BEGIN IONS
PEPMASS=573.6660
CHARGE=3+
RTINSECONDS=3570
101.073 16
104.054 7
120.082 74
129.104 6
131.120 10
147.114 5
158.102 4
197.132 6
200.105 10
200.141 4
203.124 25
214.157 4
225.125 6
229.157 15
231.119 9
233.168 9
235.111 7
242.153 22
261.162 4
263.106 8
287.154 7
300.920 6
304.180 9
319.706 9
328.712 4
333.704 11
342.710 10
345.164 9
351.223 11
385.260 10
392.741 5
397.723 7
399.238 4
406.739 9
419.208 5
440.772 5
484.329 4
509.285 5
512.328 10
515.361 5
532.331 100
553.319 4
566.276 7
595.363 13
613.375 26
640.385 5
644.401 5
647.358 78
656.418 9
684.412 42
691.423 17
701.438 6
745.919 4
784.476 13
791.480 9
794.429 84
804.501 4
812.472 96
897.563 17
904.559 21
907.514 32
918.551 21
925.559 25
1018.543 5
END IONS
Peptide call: IREITAQLFDFRPL
ID confidence: 0.99
Not ruled out: none close
Mods: none
Calculated mass: 1717.9515 Da
Precursor mass error: +14.3 ppm
Bonds covered: 10 of 13
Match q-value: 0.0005
Order not shown by the fragments: I1-E3, P13-L14
Peak assignments: 229.157 -> y(2), 385.260 -> y(3), 532.331 -> y(4), 647.358 -> y(5), 794.429 -> y(6), 907.514 -> y(7), 399.238 -> b(3), 512.328 -> b(4), 613.375 -> b(5), 684.412 -> b(6), 342.710 -> b(6)(2+), 812.472 -> b(7), 406.739 -> b(7)(2+), 925.559 -> b(8), 745.919 -> b(12)(2+), 1018.543 -> y(8)-NH3, 509.285 -> y(8)-H2O(2+), 595.363 -> b(5)-H2O, 333.704 -> b(6)-H2O(2+), 484.329 -> a(4), 656.418 -> a(6), 784.476 -> a(7), 897.563 -> a(8), 200.105 -> int AQ, 214.157 -> int QL-CO, 233.168 -> int LF-CO, 235.111 -> int FD-CO, 242.153 -> int QL, 261.162 -> int LF, 263.106 -> int FD, 304.180 -> int FR, 419.208 -> int DFR, 566.276 -> int FDFR, 101.073 -> Q immonium, 120.082 -> F immonium

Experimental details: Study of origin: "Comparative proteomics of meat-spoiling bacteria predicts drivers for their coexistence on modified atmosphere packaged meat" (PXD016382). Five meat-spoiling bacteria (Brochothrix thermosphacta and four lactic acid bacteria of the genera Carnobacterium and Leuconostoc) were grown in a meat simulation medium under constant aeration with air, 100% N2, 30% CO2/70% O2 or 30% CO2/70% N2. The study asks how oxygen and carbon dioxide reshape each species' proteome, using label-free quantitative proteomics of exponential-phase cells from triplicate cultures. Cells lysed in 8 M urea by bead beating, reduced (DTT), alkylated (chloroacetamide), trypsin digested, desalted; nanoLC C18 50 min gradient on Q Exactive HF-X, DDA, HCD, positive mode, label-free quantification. Sample conditions: material: bacterial cells; medium: meat simulation medium; time: exponential growth phase. Digest: trypsin. Instrument = Q Exactive HF-X; fragmentation = HCD.